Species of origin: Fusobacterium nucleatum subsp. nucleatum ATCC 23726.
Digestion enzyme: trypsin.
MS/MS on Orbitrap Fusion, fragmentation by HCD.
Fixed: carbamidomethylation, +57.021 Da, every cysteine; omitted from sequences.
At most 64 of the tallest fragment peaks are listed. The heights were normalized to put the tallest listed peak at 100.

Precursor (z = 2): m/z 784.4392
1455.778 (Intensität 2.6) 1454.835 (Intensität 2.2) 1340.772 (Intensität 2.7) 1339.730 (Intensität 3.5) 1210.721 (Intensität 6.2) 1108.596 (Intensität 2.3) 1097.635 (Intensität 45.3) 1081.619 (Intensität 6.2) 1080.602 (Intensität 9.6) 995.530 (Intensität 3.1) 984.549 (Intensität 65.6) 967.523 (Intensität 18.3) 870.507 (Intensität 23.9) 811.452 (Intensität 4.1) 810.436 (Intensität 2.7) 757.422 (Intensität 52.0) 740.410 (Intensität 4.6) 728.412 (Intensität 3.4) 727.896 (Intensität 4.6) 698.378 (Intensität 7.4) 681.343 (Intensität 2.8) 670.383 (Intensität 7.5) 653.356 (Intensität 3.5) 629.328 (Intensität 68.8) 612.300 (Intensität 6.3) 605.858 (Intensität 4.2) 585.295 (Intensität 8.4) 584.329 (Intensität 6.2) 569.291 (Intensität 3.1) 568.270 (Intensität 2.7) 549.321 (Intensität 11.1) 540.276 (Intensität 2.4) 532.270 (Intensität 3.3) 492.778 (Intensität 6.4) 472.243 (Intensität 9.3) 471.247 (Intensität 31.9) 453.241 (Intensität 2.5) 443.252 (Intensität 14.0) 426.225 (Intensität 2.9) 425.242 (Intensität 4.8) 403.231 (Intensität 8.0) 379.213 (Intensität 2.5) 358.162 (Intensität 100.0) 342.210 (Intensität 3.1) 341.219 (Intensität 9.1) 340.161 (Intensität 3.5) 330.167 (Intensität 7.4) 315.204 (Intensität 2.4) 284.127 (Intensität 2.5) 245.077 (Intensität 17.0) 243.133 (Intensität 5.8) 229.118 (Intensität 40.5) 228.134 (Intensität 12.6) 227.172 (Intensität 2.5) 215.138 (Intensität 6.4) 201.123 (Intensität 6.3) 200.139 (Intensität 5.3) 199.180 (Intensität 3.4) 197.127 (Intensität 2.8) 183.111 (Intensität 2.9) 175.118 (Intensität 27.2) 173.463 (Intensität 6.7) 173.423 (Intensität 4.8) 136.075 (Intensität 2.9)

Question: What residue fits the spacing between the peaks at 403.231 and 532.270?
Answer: Peak-to-peak difference 129.039; matches glutamate (E), residue mass 129.043.

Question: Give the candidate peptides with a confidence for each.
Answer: IDEIINIKPEIDR
Certainty: almost certain, 99%

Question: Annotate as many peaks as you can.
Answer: 175.118 is y1, 200.139 is int(IN-CO), 201.123 is a2, 215.138 is int(EI-CO), 228.134 is int(IN), 229.118 is b2, 243.133 is int(EI), 245.077 is int(DE), 330.167 is a3, 341.219 is int(IIN), 358.162 is b3, 379.213 is y6(2+), 403.231 is y3, 443.252 is a4, 471.247 is b4, 492.778 is y8(2+), 532.270 is y4, 549.321 is y9(2+), 584.329 is b5, 605.858 is y10(2+), 612.300 is y5-NH3, 629.328 is y5, 670.383 is y11(2+), 681.343 is b6-NH3, 698.378 is b6, 727.896 is y12(2+), 757.422 is y6, 811.452 is b7, 870.507 is y7, 967.523 is y8-NH3, 984.549 is y8, 1080.602 is y9-NH3, 1097.635 is y9, 1210.721 is y10

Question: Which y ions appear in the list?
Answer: y1, y3, y4, y5, y6, y7, y8, y9, y10, y11 and y12.

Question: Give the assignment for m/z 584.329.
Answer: The peak at m/z 584.329 is assigned to b5, which represents the first 5 residues (IDEII), charge 1+.

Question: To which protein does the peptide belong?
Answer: L-erythro-3,5-diaminohexanoate dehydrogenase (kdd, Q8RHX3), residues 126 to 138.

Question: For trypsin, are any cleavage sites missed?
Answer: Missed cleavages: none.